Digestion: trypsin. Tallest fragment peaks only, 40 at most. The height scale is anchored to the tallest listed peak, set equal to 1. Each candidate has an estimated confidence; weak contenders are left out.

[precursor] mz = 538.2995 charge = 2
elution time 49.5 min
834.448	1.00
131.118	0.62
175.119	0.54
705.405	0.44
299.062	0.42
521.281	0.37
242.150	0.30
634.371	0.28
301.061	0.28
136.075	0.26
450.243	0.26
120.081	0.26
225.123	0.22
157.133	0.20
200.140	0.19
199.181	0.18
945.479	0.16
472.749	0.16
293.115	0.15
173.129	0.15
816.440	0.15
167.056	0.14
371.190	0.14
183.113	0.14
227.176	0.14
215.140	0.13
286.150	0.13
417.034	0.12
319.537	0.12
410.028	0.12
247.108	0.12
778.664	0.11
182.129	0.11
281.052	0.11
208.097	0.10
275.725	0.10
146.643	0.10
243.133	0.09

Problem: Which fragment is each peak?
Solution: 175.119 (y1+) | 450.243 (y3+) | 521.281 (y4+) | 634.371 (y5+) | 705.405 (y6+) | 834.448 (y7+) | 242.150 (b2+) | 371.190 (b3+) | 286.150 (y2-NH3+) | 816.440 (y7-H2O+) | 945.479 (y8-NH3+) | 472.749 (y8-H2O++) | 225.123 (b2-NH3+) | 120.081 (F immonium)

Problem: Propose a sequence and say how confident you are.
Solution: LQEALAFQR
Est. probability: 99%